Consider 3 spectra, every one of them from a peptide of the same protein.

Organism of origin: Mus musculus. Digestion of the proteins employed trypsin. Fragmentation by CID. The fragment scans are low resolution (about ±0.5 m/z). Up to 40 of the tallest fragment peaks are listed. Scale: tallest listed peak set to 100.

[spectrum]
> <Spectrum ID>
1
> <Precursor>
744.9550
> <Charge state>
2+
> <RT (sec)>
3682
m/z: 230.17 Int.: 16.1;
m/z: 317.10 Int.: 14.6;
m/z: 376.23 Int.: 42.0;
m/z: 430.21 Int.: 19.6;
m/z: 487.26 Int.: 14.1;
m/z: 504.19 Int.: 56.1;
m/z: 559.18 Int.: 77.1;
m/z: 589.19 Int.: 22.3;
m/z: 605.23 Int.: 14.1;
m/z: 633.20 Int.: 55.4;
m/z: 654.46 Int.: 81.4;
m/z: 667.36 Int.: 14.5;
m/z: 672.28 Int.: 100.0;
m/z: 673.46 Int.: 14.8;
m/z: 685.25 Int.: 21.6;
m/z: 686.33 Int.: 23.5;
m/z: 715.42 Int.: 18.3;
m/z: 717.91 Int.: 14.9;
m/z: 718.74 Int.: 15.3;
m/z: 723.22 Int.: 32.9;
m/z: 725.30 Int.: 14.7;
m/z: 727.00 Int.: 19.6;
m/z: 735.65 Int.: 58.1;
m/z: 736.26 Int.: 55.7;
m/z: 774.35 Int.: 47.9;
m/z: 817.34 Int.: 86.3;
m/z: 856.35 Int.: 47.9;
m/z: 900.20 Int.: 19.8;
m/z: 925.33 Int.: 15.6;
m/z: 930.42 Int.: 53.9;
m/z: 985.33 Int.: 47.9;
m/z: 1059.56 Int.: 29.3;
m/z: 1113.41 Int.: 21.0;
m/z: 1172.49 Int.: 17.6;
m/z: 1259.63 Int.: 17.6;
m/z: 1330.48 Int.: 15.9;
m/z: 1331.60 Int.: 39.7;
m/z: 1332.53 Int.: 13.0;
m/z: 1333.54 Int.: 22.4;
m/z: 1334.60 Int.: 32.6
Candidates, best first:
* [TMT6plex]-SLEIAIEQK[TMT6plex] [99%]
Labelled peaks: y1 376.23, y2 504.19, y3 633.20, y5 817.34, y6 930.42, y7 1059.56, y8 1172.49, b1 317.10, b2 430.21, b3 559.18, b4 672.28, b6 856.35, b7 985.33, b8 1113.41, y2-NH3 487.26, b5-H2O 725.30, precursor-H2O^2 735.65, b4 13C 673.46

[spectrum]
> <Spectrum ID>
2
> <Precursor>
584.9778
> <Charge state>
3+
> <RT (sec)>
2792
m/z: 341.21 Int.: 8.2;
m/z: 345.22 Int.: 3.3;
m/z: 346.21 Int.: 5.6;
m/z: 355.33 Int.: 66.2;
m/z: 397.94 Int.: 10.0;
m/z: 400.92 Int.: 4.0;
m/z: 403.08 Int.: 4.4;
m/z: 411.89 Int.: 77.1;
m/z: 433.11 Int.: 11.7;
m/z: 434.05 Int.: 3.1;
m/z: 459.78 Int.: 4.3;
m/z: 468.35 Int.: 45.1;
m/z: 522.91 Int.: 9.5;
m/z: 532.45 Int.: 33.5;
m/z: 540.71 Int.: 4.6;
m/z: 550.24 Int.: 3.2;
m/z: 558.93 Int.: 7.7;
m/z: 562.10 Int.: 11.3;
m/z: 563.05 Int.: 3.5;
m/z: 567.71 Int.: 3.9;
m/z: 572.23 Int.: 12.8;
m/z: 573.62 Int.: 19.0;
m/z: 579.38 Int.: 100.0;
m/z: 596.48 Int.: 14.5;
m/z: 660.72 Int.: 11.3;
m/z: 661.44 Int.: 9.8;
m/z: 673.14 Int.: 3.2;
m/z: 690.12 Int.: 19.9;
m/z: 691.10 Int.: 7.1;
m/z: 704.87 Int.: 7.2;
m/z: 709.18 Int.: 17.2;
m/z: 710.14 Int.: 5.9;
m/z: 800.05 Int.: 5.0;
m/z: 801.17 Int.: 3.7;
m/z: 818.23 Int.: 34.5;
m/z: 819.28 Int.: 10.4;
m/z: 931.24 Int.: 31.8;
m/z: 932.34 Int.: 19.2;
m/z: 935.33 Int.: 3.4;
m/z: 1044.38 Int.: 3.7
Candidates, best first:
* [TMT6plex]-DLNHLLQQESGNR [99%]
Labelled peaks: y4 433.11, y5 562.10, y6 690.12, y7 818.23, y8 931.24, y9 1044.38, y9^2 522.91, b3 572.23, b4 709.18, b4^2 355.33, b5^2 411.89, b6 935.33, b6^2 468.35, b7^2 532.45, b8^2 596.48, b9^2 660.72, y6-NH3 673.14, y4 13C 434.05, y5 13C 563.05, y6 13C 691.10, b4 13C 710.14, y7 13C 819.28, y8 13C 932.34

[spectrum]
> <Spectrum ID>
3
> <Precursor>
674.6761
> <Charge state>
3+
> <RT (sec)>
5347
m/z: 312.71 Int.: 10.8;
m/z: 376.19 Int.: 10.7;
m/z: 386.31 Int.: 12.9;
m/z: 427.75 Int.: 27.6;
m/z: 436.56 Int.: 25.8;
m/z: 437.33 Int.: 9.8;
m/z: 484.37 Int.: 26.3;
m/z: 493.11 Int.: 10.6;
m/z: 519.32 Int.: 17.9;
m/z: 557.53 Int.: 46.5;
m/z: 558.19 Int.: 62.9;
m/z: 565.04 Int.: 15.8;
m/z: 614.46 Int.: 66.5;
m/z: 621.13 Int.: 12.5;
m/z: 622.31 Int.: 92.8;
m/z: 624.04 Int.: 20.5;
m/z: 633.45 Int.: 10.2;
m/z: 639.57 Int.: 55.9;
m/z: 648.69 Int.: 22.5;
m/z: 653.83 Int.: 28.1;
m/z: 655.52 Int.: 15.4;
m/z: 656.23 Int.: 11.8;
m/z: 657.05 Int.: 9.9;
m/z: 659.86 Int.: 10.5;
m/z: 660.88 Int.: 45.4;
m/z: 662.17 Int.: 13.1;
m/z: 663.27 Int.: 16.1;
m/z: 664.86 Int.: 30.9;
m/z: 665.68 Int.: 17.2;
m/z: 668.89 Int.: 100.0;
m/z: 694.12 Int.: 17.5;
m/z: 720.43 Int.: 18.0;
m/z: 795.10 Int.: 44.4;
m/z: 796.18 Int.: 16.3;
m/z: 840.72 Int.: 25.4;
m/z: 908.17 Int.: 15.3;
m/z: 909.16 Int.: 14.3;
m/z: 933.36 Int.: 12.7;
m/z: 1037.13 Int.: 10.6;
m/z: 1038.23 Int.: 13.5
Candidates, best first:
* [TMT6plex]-GAEHFTIELTEENFR [99%]
Labelled peaks: y4 565.04, y5 694.12, y6 795.10, y7 908.17, y8 1037.13, y8^2 519.32, b4 624.04, b4^2 312.71, b5^2 386.31, b6^2 436.56, b7^2 493.11, b8^2 558.19, b9^2 614.46, b10^2 664.86, b11-H2O^2 720.43, precursor-H2O^3 668.89, y6 13C 796.18

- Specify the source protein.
  ERC protein 2 (Erc2, Q6PH08).

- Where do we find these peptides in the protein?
  DLNHLLQQESGNR (237-249), GAEHFTIELTEENFR (250-264), SLEIAIEQK (666-674).

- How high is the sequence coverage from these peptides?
  37 of 957 residues (4%).